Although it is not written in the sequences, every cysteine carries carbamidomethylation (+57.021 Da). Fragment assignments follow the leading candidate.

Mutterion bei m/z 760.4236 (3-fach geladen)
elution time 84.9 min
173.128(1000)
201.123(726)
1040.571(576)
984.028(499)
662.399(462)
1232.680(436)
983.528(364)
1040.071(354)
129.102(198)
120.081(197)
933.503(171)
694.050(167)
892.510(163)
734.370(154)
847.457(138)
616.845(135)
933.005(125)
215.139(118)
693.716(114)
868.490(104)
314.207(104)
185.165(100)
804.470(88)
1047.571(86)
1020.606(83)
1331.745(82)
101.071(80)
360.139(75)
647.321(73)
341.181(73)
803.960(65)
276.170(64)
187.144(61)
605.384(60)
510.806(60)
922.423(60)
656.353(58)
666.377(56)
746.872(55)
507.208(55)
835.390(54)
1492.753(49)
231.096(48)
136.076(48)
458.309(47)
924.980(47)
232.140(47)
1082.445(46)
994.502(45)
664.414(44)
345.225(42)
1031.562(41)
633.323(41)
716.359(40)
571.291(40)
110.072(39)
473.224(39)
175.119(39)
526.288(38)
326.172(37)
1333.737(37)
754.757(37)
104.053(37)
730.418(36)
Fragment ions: M immonium = 104.053; F immonium = 120.081; a2 = 173.128; y1 = 175.119; IT-CO internal = 187.144; b2 = 201.123; IT internal = 215.139; TE internal = 231.096; y2 = 232.140; FK internal = 276.170; b3 = 314.207; PDK internal = 341.181; y3 = 345.225; TEE internal = 360.139; y4 = 458.309; ITEE internal = 473.224; TEEF internal = 507.208; y9²⁺ = 510.806; b5-H2O = 526.288; PDKMV internal = 571.291; y5 = 605.384; y11²⁺ = 616.845; y6 = 662.399; y12²⁺ = 666.377; y18³⁺ = 693.716; y18³⁺ 13C = 694.050; y13²⁺ = 730.418; y14²⁺ = 803.960; y15²⁺ = 868.490; y8 = 892.510; y16²⁺ = 933.005; y16²⁺ 13C = 933.503; y17²⁺ = 983.528; y17²⁺ 13C = 984.028; y9 = 1020.606; y18-NH3²⁺ = 1031.562; y18²⁺ = 1040.071; y18²⁺ 13C = 1040.571; b9 = 1047.571; y11 = 1232.680; y12 = 1331.745
Candidate peptides:
1. TVITEEFKVPDKMVGFIIGR (99%)
Mass error: +4.1 ppm
Bond coverage: 16 of 19
Taxon: Homo sapiens
Measured neutral mass: 2278.249 Da

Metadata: Biological source: Homo sapiens. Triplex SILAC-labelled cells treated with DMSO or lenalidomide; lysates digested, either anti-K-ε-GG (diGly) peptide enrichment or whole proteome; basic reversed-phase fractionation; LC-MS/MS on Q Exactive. Sample conditions: extract: whole proteome; method: triplex SILAC (light/medium/heavy), basic reversed-phase fractionation, Q Exactive; silac mix: light lenalidomide 1 uM, medium lenalidomide 10 uM, heavy DMSO; fraction: 04. Protease for the digest: trypsin. MS2 fragmentation method: HCD.